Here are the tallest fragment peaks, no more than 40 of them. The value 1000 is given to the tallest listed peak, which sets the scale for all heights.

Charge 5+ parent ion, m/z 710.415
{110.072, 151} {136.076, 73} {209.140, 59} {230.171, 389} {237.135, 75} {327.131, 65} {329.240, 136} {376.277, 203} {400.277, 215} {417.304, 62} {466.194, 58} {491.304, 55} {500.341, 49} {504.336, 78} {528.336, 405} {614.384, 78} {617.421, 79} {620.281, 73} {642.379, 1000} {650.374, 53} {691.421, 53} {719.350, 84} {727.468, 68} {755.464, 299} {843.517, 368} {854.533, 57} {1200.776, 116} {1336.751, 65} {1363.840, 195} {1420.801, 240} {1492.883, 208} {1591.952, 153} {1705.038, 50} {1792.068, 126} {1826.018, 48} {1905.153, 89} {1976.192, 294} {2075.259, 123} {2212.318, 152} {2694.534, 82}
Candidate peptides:
  [TMT6plex]-VAQNLVGPDNVHVALSLVEYK[TMT6plex]PELQK[TMT6plex] (0.99)
Modified residues: a TMT 6/10/11-plex tag on the N-terminus, a TMT 6/10/11-plex tag on K21 and a TMT 6/10/11-plex tag on K26
Formula: C153[13C]12H270N37[15N]3O45
Calculated monoisotopic mass: 3547.0382 Da
Bond coverage: 20 of 25
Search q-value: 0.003
Stretches of unproven order: G7-V11, P22-E23
Annotated peaks:
{110.072, 151}(H immonium) {136.076, 73}(Y immonium) {209.140, 59}(internal-VH-CO) {230.171, 389}(cleaved tag) {237.135, 75}(internal-VH) {327.131, 65}(internal-PDN) {329.240, 136}(b1) {376.277, 203}(y1) {400.277, 215}(b2) {417.304, 62}(n/a) {466.194, 58}(n/a) {491.304, 55}(n/a) {500.341, 49}(a3) {504.336, 78}(y2) {528.336, 405}(b3) {614.384, 78}(a4) {617.421, 79}(y3) {620.281, 73}(n/a) {642.379, 1000}(b4) {650.374, 53}(internal-EYK[TMT6plex]) {691.421, 53}(n/a) {719.350, 84}(n/a) {727.468, 68}(a5) {755.464, 299}(b5) {843.517, 368}(y5) {854.533, 57}(b6) {1200.776, 116}(y6) {1336.751, 65}(b11) {1363.840, 195}(y7) {1420.801, 240}(n/a) {1492.883, 208}(y8) {1591.952, 153}(y9) {1705.038, 50}(y10) {1792.068, 126}(y11) {1826.018, 48}(b16-H2O) {1905.153, 89}(y12) {1976.192, 294}(y13) {2075.259, 123}(y14) {2212.318, 152}(y15) {2694.534, 82}(y20)

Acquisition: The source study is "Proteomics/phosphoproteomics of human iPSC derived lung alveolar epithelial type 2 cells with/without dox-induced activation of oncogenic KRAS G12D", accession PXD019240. The biological source of the sample is Homo sapiens. Sample conditions: strain: iPSC line with NKX2-1 GFP and SFTPC tdTomato reporters; material: iPSC-derived alveolar epithelial type 2 cells; genotype: doxycycline-inducible KRAS G12D in AAVS1; extract: whole proteome; tmt mix: doxycycline vs vehicle. The enzyme used for digestion was trypsin. Analysis was carried out on Q Exactive HF-X. Fragment m/z values are singly charged equivalents where a charge could be assigned, and as recorded otherwise.